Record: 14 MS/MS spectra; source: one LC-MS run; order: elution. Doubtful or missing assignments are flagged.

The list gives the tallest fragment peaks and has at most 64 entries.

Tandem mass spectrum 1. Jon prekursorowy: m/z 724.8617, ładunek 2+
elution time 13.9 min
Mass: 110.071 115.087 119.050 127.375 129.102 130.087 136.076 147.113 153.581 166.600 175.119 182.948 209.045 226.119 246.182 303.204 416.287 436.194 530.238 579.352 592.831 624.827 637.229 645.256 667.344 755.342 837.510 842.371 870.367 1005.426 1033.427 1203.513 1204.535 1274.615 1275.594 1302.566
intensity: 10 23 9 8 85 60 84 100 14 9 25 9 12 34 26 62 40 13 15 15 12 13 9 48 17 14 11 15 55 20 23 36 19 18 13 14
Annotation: 129.102 y1-H2O; 130.087 y1-NH3; 136.076 immonium Y; 147.113 y1; 226.119 int PQ; 246.182 y2; 303.204 y3; 416.287 y4; 579.352 y5; 645.256 b6; 667.344 y12++; 842.371 a8; 870.367 b8; 1033.427 b9
Leading candidate: N(deam)GRDSNPQYLGVK
P(correct): 90%
Other candidates: NGRDSN(deam)PQYLGVK (5%)
Positional isomers that this scan does not fully resolve.

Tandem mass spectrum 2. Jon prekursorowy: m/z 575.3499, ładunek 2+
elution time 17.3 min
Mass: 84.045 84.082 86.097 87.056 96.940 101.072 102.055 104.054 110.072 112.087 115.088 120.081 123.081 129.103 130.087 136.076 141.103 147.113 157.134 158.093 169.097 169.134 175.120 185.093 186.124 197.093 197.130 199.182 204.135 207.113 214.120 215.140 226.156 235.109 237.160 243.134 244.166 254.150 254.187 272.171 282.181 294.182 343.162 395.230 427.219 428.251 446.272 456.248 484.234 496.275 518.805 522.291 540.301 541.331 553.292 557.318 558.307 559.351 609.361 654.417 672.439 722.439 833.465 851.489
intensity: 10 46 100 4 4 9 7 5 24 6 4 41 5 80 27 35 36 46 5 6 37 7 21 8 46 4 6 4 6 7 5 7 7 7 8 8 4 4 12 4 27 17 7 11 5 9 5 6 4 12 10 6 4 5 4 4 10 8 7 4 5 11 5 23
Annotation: 84.045 immonium E-H2O; 84.082 immonium K-NH3; 86.097 immonium L/I; 102.055 immonium E; 120.081 immonium F; 129.103 y1-H2O; 130.087 y1-NH3; 147.113 y1; 282.181 b2-NH3; 294.182 y2; 395.230 y3; 428.251 b3; 496.275 y4; 518.805 y8++; 541.331 b4; 609.361 y5; 654.417 b5; 722.439 y6; 851.489 y7
Leading candidate: LK(cam)EIITTFK
P(correct): 70%
Other candidates: (cam)-LKEIITTFK (5%)
Positional isomers that this scan does not fully resolve.

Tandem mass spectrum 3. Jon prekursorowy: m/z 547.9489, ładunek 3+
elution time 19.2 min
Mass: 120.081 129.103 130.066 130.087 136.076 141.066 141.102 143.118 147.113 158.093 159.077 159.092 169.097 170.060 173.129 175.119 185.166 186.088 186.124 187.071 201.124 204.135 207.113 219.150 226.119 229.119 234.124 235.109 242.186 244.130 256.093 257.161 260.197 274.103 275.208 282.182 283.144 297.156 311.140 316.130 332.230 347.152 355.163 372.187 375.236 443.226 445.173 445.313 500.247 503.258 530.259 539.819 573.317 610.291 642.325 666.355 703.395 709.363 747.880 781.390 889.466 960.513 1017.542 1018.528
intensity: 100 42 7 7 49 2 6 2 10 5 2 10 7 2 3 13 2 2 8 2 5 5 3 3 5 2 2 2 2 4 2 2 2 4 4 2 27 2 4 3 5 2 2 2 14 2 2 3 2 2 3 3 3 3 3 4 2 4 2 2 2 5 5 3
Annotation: 120.081 immonium F; 129.103 y1-H2O; 130.087 y1-NH3; 136.076 immonium Y; 147.113 y1; 159.077 int AD-CO; 159.092 immonium W; 186.124 int KG; 187.071 int AD; 207.113 int YA-CO; 235.109 int YA; 244.130 int DK; 257.161 int KGA; 283.144 a2; 311.140 b2; 316.130 int WE; 332.230 y2; 372.187 int ADKG; 445.173 int WEE; 445.313 y3; 573.317 y9++; 666.355 y11++; 703.395 y5; 747.880 y12++; 889.466 y6; 960.513 y7; 1017.542 y8
Leading candidate: FYADKGAWEELK(cam)K
P(correct): 70%

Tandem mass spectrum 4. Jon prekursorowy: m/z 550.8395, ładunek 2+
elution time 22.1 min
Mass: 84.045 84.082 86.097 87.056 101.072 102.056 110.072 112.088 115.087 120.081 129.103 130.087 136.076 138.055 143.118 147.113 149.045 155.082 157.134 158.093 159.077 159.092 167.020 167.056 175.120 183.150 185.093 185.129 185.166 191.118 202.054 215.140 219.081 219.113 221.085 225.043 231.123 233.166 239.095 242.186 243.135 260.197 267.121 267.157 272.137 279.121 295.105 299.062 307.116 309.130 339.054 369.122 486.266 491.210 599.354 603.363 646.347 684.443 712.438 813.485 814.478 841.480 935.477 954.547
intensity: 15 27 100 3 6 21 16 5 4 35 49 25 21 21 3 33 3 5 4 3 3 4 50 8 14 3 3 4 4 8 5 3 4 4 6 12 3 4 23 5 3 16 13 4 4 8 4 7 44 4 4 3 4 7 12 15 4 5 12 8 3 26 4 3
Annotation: none made
Leading candidate: no reliable match

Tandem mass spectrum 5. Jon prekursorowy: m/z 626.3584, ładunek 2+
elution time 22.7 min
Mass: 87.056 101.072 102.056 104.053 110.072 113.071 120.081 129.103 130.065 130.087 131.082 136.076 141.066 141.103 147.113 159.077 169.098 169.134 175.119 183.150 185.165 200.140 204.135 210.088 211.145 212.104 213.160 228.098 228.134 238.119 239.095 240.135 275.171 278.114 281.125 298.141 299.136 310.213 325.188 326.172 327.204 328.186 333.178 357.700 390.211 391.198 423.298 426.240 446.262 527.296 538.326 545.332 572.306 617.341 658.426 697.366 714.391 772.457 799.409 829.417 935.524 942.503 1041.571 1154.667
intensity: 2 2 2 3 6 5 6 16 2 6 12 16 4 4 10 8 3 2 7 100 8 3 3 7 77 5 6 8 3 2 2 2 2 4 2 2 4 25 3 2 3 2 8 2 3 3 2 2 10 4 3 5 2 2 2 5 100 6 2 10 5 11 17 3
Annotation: 87.056 immonium N; 175.119 y1; 183.150 a2; 185.165 int IV-CO; 200.140 int NI-CO; 211.145 b2; 212.104 int PN; 213.160 int IV; 228.134 int NI; 310.213 b3; 325.188 int PNI; 326.172 int LDP; 328.186 int VLD; 357.700 y6++; 390.211 y3; 423.298 b4; 538.326 b5; 617.341 y5; 697.366 y6-NH3; 714.391 y6; 829.417 y7; 942.503 y8; 1041.571 y9; 1154.667 y10
Leading candidate: PIVLDPNITNR
P(correct): 99%

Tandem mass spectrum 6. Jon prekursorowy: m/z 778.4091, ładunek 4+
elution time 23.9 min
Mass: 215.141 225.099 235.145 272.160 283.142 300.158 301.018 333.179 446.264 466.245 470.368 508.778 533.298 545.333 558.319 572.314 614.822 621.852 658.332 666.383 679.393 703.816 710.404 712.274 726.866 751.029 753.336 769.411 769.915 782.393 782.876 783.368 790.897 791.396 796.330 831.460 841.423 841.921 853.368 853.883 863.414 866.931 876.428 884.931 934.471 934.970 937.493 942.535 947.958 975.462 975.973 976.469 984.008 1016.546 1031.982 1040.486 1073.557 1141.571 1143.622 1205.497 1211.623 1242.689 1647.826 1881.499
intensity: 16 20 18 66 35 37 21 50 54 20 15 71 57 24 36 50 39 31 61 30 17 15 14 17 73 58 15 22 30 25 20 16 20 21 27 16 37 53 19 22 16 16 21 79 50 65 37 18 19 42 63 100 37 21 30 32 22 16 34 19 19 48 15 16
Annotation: 272.160 b7+++; 283.142 b3-H2O; 508.778 y8++; 572.314 b10++; 614.822 y10++; 621.852 b11++; 658.332 y11++; 726.866 y12++; 782.393 y13-NH3++; 790.897 y13++; 791.396 y13++ isotope; 841.423 y14++; 841.921 y14++ isotope; 876.428 y15-NH3++; 884.931 y15++; 934.471 y16++; 934.970 y16++ isotope; 984.008 y17++; 1016.546 y8; 1143.622 b10; 1211.623 y10-NH3; 1242.689 b11
Leading candidate: N(deam)GKPFRIDTIVVSTQHSPDVTNREIER selected as M+1
P(correct): 90%

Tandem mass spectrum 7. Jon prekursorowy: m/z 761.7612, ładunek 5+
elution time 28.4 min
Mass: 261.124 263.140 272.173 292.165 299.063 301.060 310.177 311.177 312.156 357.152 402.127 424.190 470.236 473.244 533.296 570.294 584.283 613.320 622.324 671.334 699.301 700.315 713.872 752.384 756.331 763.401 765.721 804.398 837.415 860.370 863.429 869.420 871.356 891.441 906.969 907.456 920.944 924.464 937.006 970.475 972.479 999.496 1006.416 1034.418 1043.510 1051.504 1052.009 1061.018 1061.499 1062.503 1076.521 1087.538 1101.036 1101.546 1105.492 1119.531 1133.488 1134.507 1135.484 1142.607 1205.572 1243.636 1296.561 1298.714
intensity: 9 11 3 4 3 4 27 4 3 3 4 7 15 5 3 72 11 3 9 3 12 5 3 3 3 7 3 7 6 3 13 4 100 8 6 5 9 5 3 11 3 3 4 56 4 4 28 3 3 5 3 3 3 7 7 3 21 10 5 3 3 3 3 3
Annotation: 261.124 int PY; 263.140 int YV; 292.165 y2-H2O; 310.177 y2; 312.156 int PVD; 357.152 b3; 402.127 int NDGD; 424.190 int PYY; 470.236 b4; 473.244 y3; 570.294 y4; 584.283 b5; 699.301 b6; 756.331 b7; 765.721 y19+++; 869.420 y7; 871.356 b8; 891.441 y22+++; 906.969 y14++; 924.464 y23+++; 1034.418 b9; 1105.492 a10; 1133.488 b10; 1205.572 y20++; 1296.561 b11
Leading candidate: (fo)-DRGINDGDYVYVDGNPVDRPYRGWKPSDPYYK
P(correct): 85%

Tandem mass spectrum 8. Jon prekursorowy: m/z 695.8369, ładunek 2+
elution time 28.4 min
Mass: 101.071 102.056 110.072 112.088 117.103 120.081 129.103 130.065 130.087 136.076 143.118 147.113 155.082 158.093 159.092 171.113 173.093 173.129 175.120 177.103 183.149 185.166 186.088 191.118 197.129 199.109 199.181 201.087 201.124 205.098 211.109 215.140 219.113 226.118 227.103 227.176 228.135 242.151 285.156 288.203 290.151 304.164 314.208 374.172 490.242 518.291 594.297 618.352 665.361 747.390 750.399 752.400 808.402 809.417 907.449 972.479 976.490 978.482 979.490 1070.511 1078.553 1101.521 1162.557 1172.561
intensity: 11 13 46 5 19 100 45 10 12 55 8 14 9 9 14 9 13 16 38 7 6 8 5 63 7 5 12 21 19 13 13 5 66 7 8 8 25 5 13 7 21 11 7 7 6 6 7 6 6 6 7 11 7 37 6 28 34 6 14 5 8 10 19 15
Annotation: 102.056 immonium E; 112.088 immonium R-NH3; 120.081 immonium F; 136.076 immonium Y; 158.093 y1-NH3; 173.093 int AE-CO; 175.120 y1; 191.118 a2; 197.129 int TL-H2O; 201.087 int AE; 215.140 int TL; 219.113 b2; 288.203 y2; 290.151 b3; 518.291 y4; 665.361 y5; 752.400 y6; 809.417 y7; 972.479 y8; 1101.521 y9; 1172.561 y10
Leading candidate: AFAEYGSFT(fo)TLR
P(correct): 45%
Other candidates: AFAEYGSFTT(fo)LR (45%)
Positional isomers that this scan does not fully resolve.

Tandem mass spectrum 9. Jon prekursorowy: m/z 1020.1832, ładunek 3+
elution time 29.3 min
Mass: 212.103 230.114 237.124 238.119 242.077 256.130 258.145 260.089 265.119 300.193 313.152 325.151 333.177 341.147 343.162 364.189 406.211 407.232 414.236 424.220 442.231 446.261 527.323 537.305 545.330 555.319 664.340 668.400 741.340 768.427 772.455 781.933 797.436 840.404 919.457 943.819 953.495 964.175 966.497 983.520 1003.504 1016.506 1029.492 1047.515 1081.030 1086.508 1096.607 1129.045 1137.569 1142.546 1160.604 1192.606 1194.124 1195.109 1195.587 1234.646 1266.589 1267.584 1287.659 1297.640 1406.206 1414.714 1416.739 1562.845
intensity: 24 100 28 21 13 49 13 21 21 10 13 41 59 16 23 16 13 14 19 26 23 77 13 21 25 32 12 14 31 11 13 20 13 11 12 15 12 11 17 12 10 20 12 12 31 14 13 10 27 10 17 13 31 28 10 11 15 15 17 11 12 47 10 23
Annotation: 212.103 b2-H2O; 230.114 b2; 238.119 int PGT-H2O; 256.130 int PGT; 258.145 y2-H2O; 300.193 int SVL; 333.177 y3; 343.162 int PGTS; 442.231 int PGTSV; 446.261 y4; 527.323 y5-H2O; 545.330 y5; 772.455 y7; 781.933 y14++; 919.457 y16++; 1016.506 y18++; 1081.030 y19++; 1129.045 y20-NH3++; 1137.569 y20++; 1194.124 y21++; 1234.646 y22-H2O++; 1297.640 b24-H2O++; 1406.206 y26-NH3++; 1414.714 y26++; 1562.845 y14
Leading candidate: TQPGTSVLIEGHC(cam)DERGTLAYNLVLGEK selected as M+1
P(correct): 90%

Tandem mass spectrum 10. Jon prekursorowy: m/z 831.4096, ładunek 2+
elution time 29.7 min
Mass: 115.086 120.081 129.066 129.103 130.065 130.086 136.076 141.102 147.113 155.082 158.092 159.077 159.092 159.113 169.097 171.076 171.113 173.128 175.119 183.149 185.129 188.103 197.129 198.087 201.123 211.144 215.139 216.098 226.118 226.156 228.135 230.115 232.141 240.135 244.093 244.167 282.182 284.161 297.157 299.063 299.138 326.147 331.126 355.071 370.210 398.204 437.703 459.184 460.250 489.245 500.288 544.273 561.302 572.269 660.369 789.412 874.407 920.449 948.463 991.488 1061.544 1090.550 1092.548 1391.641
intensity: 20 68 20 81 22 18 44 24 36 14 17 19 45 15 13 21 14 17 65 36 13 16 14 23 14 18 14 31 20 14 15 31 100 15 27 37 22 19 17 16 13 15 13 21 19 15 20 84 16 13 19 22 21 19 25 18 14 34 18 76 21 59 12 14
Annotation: 129.066 b1; 158.092 y1-NH3; 175.119 y1; 188.103 a2; 198.087 b2-H2O; 216.098 b2; 232.141 y2; 326.147 b3-H2O; 331.126 int SQD; 459.184 b4; 460.250 y4; 544.273 y5-NH3; 561.302 y5; 572.269 b5; 660.369 y6; 789.412 y7; 920.449 y8; 991.488 y9; 1090.550 y10
Leading candidate: (cam)-ASQDLVAMEVTLDGR
P(correct): 90%

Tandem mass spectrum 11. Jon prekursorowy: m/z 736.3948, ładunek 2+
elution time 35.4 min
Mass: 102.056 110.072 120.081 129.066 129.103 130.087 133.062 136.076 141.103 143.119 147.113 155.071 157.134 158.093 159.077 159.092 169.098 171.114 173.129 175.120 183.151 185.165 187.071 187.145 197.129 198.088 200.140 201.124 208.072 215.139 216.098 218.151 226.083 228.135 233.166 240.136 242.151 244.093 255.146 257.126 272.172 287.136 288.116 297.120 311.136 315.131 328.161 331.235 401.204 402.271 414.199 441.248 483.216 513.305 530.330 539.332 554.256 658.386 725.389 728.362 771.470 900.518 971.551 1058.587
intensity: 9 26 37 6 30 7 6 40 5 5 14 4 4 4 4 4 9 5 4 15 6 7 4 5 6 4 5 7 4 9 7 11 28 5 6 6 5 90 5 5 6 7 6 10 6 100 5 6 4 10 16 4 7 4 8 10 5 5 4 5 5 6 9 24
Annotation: 102.056 immonium E; 129.103 y1-H2O; 130.087 y1-NH3; 143.119 int AV-CO; 147.113 y1; 159.077 int SA; 171.114 int AV; 200.140 y2-H2O; 201.124 y2-NH3; 216.098 a2; 218.151 y2; 226.083 b2-H2O; 242.151 int IQ; 244.093 b2; 257.126 int QQ; 287.136 a3; 297.120 b3-H2O; 315.131 b3; 328.161 int QQA; 331.235 y3; 401.204 int SAEI; 402.271 y4; 414.199 b4; 441.248 int IQQA; 483.216 b5-H2O; 513.305 y5-NH3; 530.330 y5; 554.256 b6-H2O; 658.386 y6; 771.470 y7; 900.518 y8; 971.551 y9; 1058.587 y10
Leading candidate: (fo)-SQAVSAEIQQALAK
P(correct): 90%

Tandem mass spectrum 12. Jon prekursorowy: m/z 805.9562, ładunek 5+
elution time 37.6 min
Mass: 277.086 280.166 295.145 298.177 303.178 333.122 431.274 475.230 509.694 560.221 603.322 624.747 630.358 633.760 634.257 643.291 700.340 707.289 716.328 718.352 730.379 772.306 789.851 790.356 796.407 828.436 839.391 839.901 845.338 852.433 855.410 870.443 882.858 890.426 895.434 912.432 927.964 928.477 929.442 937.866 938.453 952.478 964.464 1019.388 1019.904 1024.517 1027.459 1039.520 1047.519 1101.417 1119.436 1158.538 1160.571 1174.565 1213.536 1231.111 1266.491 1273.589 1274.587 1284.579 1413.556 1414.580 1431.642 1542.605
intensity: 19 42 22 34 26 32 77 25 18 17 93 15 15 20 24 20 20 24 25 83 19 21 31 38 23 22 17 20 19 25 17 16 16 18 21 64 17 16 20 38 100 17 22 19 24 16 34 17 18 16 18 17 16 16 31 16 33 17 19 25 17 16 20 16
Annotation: 277.086 int EM(ox); 280.166 int PTV-H2O; 295.145 int FF; 298.177 int PTV; 333.122 int M(ox)GQ; 431.274 y4; 509.694 b8++; 560.221 b9++; 603.322 y6; 624.747 b10-H2O++; 633.760 b10++; 634.257 b10++ isotope; 700.340 y7-H2O; 707.289 b11++; 716.328 y13++; 718.352 y7; 789.851 y14++; 790.356 y14++ isotope; 839.391 y15++; 839.901 y15++ isotope; 845.338 b13++; 855.410 y8; 912.432 y9; 929.442 y17-H2O++; 937.866 b15++; 938.453 y17++; 1019.388 b16++; 1027.459 y10; 1101.417 b9-H2O; 1119.436 b9; 1213.536 y11; 1266.491 b10; 1284.579 y12; 1413.556 b11; 1431.642 y13; 1542.605 b12
Leading candidate: KDHDYDEDTFFEM(ox)GQYIPTVFFAWDGHN(deam)GDAGRK
P(correct): 99%

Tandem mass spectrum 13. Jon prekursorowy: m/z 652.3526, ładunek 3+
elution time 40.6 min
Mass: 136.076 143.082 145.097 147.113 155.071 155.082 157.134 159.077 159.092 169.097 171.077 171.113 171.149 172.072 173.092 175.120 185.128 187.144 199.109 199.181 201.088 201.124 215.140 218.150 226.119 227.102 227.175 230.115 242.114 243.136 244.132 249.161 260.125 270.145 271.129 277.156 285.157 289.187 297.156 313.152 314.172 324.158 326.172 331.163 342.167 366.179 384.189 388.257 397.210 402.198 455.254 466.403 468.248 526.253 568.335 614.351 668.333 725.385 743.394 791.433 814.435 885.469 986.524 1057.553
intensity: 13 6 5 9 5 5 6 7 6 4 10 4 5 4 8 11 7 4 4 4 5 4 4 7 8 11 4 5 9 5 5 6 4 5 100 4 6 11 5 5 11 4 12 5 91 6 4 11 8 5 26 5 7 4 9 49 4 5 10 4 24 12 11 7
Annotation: 143.082 int AA; 145.097 y3++; 147.113 y1; 155.082 int AT-H2O; 157.134 int AL-CO; 159.077 int SA; 171.113 int VA; 173.092 int AT; 185.128 int AL; 187.144 int LT-CO; 199.109 int EP-CO; 199.181 int LL-CO; 201.088 int EA; 201.124 y2-NH3; 215.140 int LT; 218.150 y2; 226.119 int AAT-H2O; 227.102 int EP; 227.175 int LL; 230.115 int SAA; 242.114 int TSA-H2O; 243.136 a2; 244.132 int AAT; 260.125 int TSA; 271.129 b2; 289.187 y3; 314.172 a3; 324.158 b3-H2O; 326.172 int PEV; 331.163 int TSAA; 342.167 b3; 388.257 y4; 397.210 int PEVA; 455.254 b4; 468.248 int PEVAA; 568.335 b5; 614.351 y6; 725.385 y7-H2O; 743.394 y7; 814.435 y8; 885.469 y9; 986.524 y10; 1057.553 y11
Leading candidate: (fo)-LEALLTSAAATAAEPEVAAK
P(correct): 90%

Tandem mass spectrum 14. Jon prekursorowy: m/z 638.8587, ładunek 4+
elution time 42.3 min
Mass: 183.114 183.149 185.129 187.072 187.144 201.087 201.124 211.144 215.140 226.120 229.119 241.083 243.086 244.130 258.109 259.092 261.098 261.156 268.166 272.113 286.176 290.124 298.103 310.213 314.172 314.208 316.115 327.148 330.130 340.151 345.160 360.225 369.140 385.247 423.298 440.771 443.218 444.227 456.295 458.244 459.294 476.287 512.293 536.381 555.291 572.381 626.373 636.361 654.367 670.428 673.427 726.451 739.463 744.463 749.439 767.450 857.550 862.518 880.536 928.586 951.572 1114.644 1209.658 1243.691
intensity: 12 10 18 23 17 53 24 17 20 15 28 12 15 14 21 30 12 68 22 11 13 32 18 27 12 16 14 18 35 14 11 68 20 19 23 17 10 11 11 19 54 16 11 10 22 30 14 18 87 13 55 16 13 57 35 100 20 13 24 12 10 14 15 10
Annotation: none made
Leading candidate: unassigned

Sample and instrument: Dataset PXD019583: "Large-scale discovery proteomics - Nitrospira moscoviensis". Species sampled: Nitrospira moscoviensis. The sample was digested using trypsin. What were the spectra measured on? Q Exactive.